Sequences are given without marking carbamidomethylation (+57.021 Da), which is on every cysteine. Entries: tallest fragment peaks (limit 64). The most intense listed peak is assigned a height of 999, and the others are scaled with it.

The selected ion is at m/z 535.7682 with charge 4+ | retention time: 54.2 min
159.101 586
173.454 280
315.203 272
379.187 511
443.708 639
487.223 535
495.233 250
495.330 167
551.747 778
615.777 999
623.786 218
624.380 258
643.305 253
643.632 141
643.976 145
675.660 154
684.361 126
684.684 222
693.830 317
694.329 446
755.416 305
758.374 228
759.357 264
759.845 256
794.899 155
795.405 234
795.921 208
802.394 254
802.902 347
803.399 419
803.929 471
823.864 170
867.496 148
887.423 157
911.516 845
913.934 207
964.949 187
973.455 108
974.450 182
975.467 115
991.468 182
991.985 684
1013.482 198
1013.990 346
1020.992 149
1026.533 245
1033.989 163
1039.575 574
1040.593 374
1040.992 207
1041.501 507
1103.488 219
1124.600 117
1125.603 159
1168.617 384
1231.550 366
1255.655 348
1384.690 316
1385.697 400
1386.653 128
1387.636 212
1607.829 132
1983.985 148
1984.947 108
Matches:
  VIPAPEMRQESEQGPCRR (0.99)
PTMs: only the fixed ones | Calculated monoisotopic mass: 2139.0313 Da | Matched intensity: 60% | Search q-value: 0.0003 | Taxon: Mus musculus | Neutral mass: 2139.044 Da | Order not shown by the fragments: I2-P5, Q13-C16
What each peak is: 159.101 z1, 315.203 z2, 379.187 z6(2+), 443.708 z7(2+), 973.455 z8, 487.223 z8(2+), 551.747 z9(2+), 615.777 z10(2+), 1386.653 z11, 693.830 z11(2+), 759.357 z12(2+), 823.864 z13(2+), 675.660 z17(3+), 495.330 c5, 624.380 c6, 755.416 c7, 911.516 c8, 1039.575 c9, 1168.617 c10, 1255.655 c11, 1384.690 c12, 913.934 c16(2+), 991.985 c17(2+), 758.374 z6+1, 887.423 z7+1, 974.450 z8+1, 1103.488 z9+1, 1231.550 z10+1, 694.329 z11(2+) M+1, 1385.697 c12 M+1

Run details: Biological source: Mus musculus. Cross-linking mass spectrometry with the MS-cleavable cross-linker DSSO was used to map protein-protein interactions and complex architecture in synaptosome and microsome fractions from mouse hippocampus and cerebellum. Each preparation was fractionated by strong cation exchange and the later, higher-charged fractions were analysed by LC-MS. Synaptosomes/microsomes isolated by sucrose-gradient centrifugation, cross-linked with 1 mM DSSO, reduced, alkylated, Lys-C/trypsin digested, SCX fractionated; C18 reversed-phase LC on Orbitrap with CID-MS2-MS3-ETD-MS2 acquisition. Sample details: run type: fraction series; strain: C57BL/6; material: cerebellum; extract: synaptosome fraction; treatment: DSSO cross-linking; fraction: SCX fraction 19. The digest was prepared with trypsin. The peptide ions were fragmented by ETD; the mass spectrometer was LTQ Orbitrap Elite.